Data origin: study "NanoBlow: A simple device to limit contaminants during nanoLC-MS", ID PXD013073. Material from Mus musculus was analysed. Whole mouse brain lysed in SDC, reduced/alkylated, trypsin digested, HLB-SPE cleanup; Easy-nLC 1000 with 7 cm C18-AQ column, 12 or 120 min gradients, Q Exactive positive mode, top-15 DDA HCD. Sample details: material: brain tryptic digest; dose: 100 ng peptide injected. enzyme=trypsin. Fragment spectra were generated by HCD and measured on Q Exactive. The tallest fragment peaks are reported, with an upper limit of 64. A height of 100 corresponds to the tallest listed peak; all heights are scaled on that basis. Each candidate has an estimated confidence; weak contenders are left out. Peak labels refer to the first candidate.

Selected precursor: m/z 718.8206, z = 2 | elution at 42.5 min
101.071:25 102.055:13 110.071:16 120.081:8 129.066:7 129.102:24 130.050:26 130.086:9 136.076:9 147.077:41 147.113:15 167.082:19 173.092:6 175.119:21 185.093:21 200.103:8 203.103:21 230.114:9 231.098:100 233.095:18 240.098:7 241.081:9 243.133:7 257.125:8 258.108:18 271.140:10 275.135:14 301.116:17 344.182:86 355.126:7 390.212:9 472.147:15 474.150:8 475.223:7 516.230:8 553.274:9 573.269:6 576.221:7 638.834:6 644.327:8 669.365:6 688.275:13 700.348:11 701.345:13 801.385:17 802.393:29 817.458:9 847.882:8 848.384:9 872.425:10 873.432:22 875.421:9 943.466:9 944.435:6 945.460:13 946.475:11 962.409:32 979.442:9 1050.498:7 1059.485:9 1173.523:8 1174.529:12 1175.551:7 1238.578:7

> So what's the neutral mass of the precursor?
1435.627 Da, i.e. (m/z − 1.00728) × 2.

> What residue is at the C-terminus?
Q = glutamine.

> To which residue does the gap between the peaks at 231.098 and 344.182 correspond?
Delta = 113.084; match: leucine or isoleucine (L/I) (residue mass 113.084).

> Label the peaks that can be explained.
- y1 +Q, 147.077
- y2 +Q, 275.135
- y5 +EGD, 576.221
- y9, 962.409
- b2 +TE, 231.098
- b3 +L, 344.182
- b4 +M, 475.223
- y1-H2O, 129.066
- y1-NH3, 130.050
- y2-H2O, 257.125
- y2-NH3, 258.108
- a2, 203.103
- internal GDQ, 301.116
- internal PSTTE, 516.230
- immonium Q, 101.071
- immonium E, 102.055

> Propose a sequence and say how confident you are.
TELMPSTTEGDQQ (prob. 0.99)

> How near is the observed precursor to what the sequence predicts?
Theory gives m/z 718.8141; the error is then +9.0 ppm.

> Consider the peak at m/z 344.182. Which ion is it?
The ion observed at m/z 344.182 is b3. It represents the first 3 residues (TEL), charge 1+.

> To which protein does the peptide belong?
CKLF-like MARVEL transmembrane domain-containing protein 5 (Cmtm5, Q9D6G9), residues 144 to 156.